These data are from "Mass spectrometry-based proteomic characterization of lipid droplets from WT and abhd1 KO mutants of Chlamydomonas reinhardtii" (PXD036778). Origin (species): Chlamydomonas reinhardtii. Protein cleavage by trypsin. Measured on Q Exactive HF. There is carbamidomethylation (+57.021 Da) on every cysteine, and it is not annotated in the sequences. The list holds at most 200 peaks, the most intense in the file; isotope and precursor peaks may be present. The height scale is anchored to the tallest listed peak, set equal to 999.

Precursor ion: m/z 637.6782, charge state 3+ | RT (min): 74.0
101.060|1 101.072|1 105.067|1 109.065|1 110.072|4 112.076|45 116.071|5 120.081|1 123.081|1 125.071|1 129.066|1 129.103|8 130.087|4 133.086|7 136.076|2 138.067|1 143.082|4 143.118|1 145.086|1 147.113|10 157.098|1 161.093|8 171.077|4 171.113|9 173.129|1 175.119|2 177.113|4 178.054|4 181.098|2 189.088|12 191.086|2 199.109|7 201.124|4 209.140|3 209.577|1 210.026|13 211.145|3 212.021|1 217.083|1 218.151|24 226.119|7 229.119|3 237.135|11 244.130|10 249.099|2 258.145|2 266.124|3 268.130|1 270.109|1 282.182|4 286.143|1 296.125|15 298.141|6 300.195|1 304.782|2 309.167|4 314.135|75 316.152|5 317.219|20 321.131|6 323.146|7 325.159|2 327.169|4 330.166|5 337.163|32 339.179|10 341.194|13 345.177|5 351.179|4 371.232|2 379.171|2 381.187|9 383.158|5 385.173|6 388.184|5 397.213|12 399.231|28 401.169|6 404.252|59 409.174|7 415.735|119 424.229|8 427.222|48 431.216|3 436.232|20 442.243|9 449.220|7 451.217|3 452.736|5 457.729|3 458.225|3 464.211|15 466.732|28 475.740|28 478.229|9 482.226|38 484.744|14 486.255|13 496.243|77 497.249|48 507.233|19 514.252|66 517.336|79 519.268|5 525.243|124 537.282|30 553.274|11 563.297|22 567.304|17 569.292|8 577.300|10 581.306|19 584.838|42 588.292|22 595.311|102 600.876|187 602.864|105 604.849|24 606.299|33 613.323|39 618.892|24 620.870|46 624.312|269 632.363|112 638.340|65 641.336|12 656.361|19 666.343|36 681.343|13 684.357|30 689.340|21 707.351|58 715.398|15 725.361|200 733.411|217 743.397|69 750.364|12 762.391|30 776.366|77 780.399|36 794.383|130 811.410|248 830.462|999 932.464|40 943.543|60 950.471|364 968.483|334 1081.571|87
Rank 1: no peptide assigned
Precursor neutral mass: 1910.013 Da